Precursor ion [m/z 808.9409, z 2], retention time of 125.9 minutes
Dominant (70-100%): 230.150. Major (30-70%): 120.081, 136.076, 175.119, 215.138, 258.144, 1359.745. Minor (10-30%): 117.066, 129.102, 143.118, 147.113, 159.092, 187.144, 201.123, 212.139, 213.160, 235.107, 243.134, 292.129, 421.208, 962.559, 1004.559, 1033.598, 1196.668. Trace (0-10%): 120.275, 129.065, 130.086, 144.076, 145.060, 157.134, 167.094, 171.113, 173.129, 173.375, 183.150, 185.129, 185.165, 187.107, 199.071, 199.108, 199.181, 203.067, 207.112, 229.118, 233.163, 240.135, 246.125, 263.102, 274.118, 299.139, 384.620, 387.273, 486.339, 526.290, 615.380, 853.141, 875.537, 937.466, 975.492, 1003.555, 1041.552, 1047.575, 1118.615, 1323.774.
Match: [Carbamidomethyl]-SLYYASFLEVLVR, 0.80; else anything else, 0.20
Ions assigned:
mz,ion
175.119,y1
387.273,y3
486.339,y4
615.380,y5
875.537,y7
962.559,y8
1033.598,y9
1196.668,y10
1359.745,y11
145.060,b1
258.144,b2
421.208,b3
240.135,b2-H2O
117.066,a1
230.150,a2
185.165,int VL-CO
201.123,int EV-CO
207.112,int YA-CO
213.160,int VL
215.138,int LE-CO
229.118,int EV
235.107,int YA
243.134,int LE
120.081,immonium F
136.076,immonium Y

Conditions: Sample origin: Homo sapiens. Experimental condition: strain: UM-UC-3; material: cultured cells; genotype: empty vector control; health: urothelial carcinoma; medium: DMEM GlutaMAX with 10% fetal calf serum. Protein digestion was performed with trypsin. Data were collected with HCD fragmentation on Q Exactive.